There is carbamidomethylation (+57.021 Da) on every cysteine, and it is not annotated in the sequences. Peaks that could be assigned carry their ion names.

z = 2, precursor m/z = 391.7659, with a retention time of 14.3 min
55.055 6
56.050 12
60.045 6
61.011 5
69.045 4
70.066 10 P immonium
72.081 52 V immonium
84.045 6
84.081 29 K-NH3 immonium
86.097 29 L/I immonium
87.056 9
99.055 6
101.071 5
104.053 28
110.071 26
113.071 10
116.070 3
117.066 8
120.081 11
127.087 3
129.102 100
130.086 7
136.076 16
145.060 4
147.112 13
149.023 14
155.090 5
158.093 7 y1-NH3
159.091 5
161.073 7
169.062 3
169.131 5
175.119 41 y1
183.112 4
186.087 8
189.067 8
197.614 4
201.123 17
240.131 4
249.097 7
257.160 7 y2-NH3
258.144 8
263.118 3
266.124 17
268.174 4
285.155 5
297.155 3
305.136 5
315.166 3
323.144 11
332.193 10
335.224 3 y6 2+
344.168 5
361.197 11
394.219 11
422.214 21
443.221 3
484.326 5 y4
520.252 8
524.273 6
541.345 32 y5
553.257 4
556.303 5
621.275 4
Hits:
1) LKGPLVR | 98%
Chemical formula: C36H67N11O8; Monoisotopic mass: 781.5174 Da; Matched intensity: 29%; Cleavages seen: 4 of 6; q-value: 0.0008; Residues the ladder does not order: P4-V6

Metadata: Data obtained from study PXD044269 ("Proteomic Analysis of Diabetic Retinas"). The sample is from Mus musculus. Recorded for this sample: strain: C57BL/6J; material: retina; extract: global proteome (no glycan enrichment). The proteins had been digested by trypsin. The instrument was LTQ Orbitrap Velos, and the fragmentation method was HCD.